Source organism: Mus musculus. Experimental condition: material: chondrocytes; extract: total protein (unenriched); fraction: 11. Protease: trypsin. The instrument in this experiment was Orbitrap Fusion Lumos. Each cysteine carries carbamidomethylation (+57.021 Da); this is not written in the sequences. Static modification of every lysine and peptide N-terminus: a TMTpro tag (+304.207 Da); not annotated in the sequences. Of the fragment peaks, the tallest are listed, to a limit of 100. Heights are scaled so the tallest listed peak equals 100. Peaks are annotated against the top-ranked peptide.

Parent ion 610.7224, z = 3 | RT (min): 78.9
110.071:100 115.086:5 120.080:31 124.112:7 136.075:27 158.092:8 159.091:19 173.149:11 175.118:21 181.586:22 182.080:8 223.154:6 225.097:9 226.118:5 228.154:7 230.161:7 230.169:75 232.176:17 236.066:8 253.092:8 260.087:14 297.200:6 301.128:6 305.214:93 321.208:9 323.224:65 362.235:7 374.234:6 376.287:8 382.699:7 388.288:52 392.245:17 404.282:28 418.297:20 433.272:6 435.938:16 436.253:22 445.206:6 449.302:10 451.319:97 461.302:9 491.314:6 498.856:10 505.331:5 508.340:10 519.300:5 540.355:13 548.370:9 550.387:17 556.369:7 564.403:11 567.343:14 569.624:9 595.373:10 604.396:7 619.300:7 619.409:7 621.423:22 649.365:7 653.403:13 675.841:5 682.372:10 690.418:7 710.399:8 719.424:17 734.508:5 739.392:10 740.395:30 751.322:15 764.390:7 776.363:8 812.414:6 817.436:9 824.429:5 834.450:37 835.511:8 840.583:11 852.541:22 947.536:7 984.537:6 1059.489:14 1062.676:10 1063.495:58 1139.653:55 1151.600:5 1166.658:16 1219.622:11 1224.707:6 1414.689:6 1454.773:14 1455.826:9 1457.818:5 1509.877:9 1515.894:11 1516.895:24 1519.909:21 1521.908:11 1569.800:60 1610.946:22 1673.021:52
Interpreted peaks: 451.319 -> y(1); 305.214 -> tag ion; 834.450 -> b(5); 719.424 -> b(4); 392.245 -> b(1); 498.856 -> y(3)^2; 690.418 -> b(7)^2; 556.369 -> y(4)^2; 604.396 -> b(3); 947.536 -> b(6); 491.314 -> b(2)
Ranking:
- SVLDDIKK (probable)
Bond coverage: 7 of 7
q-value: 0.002
Neutral mass: 1829.145 Da
Order taken from the database: none